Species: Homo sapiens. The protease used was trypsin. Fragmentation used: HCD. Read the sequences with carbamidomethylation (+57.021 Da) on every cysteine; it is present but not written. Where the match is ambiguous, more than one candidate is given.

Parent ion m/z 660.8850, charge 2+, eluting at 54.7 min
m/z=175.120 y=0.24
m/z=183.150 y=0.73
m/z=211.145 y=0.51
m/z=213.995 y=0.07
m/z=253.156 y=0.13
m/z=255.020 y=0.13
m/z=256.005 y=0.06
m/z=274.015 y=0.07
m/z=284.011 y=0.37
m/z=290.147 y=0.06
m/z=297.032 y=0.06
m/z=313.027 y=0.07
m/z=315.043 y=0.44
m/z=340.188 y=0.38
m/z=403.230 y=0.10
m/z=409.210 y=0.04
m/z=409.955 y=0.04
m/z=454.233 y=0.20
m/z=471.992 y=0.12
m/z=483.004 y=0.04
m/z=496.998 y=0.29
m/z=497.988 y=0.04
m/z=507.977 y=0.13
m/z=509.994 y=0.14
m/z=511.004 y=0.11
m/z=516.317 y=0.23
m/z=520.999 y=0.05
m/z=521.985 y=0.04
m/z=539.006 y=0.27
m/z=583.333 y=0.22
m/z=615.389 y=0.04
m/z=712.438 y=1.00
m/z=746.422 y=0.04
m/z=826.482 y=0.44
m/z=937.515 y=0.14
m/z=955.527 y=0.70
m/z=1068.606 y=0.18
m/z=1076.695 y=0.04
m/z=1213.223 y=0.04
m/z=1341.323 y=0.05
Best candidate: (+42.01)-LPLENPVLLDR
Posterior probability: 99%
Next best: none
Modified residues: acetylation on the N-terminus; Calculated mass: 1319.7449 Da; Cleavages seen: 10 of 10; Source protein: C-C motif chemokine 23 (CCL23, P55773); Position in protein: 36-46; Measured neutral mass: 1319.755 Da
Fragment assignments: 175.120 y1, 183.150 internal PL-CO, 211.145 internal PL, 253.156 b2, 290.147 y2, 340.188 internal PLE, 403.230 y3, 454.233 internal PLEN, 516.317 y4, 583.333 y10^2+, 615.389 y5, 712.438 y6, 826.482 y7, 937.515 y8-H2O, 955.527 y8, 1068.606 y9